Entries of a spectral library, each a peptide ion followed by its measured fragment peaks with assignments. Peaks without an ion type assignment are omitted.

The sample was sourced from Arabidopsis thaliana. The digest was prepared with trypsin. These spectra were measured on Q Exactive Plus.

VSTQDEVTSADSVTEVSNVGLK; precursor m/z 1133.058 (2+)
230.112, int 82 = int(TQ)
270.145, int 89 = b3-H2O
317.218, int 330 = y3
327.128, int 116 = int(TQD-H2O)
344.143, int 173 = int(DEV)
345.139, int 158 = int(TQD)
373.132, int 90 = int(QDE)
474.185, int 119 = int(TQDE)
530.330, int 129 = y5
531.239, int 140 = b5
617.360, int 446 = y6
642.275, int 156 = b6-H2O
660.282, int 236 = b6
716.430, int 207 = y7
741.340, int 117 = b7-H2O
759.349, int 160 = b7
845.463, int 134 = y8
946.520, int 410 = y9
1045.572, int 137 = y10
1247.658, int 368 = y12
1318.683, int 386 = y13
1405.716, int 540 = y14
1506.769, int 999 = y15
1605.836, int 269 = y16
1734.880, int 134 = y17
1849.889, int 226 = y18
Confidence: 99%

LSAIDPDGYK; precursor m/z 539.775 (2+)
84.081, int 46 = immonium K-NH3
86.097, int 999 = immonium L/I
129.102, int 72 = y1-H2O
130.086, int 36 = y1-NH3
136.075, int 205 = immonium Y
147.113, int 59 = y1
157.133, int 134 = int(AI-CO)
159.076, int 47 = int(SA)
173.128, int 284 = a2
183.113, int 148 = b2-H2O
185.129, int 71 = int(AI)
201.123, int 172 = b2
254.150, int 173 = b3-H2O
272.160, int 50 = b3
367.196, int 101 = y3
579.276, int 433 = y5
694.301, int 145 = y6
807.388, int 82 = y7
878.425, int 175 = y8
965.455, int 202 = y9
Confidence: 99%